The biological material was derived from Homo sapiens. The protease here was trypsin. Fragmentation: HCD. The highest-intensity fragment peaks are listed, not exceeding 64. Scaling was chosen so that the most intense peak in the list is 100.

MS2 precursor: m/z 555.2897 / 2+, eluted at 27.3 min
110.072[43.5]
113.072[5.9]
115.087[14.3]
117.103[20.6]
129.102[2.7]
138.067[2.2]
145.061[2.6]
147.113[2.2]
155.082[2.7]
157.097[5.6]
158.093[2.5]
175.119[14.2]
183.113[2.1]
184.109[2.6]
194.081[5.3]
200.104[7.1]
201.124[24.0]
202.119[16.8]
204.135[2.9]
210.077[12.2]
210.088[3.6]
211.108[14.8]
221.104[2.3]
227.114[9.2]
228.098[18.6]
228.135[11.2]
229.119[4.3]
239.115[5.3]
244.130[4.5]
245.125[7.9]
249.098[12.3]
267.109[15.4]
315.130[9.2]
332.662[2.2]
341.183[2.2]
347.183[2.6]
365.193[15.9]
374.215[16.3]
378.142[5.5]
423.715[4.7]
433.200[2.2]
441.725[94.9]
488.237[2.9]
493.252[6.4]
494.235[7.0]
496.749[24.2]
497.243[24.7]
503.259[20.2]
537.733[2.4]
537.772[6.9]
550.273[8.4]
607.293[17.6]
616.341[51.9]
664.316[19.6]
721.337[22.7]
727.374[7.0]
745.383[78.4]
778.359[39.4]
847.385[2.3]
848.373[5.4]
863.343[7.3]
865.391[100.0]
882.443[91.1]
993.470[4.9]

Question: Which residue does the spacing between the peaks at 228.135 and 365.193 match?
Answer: The peaks are 137.058 apart, matching histidine (H) with residue mass 137.059.

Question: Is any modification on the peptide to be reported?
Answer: None to report.

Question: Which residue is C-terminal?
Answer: Arginine (R)

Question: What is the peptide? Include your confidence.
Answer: VQHELEAQR, probability 0.99

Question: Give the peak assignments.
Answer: 110.072 (imm H), 158.093 (y1-NH3+), 175.119 (y1+), 200.104 (internal-AQ), 211.108 (b2-NH3+), 228.135 (b2+), 239.115 (internal-HE-CO), 249.098 (internal-HE-H2O), 267.109 (internal-HE), 347.183 (b3-H2O+), 365.193 (b3+), 374.215 (y3+), 441.725 (y7++), 494.235 (b4+), 496.749 (y8-H2O++), 497.243 (y8-NH3++), 503.259 (y4+), 616.341 (y5+), 727.374 (y6-H2O+), 745.383 (y6+), 882.443 (y7+), 993.470 (y8-NH3+)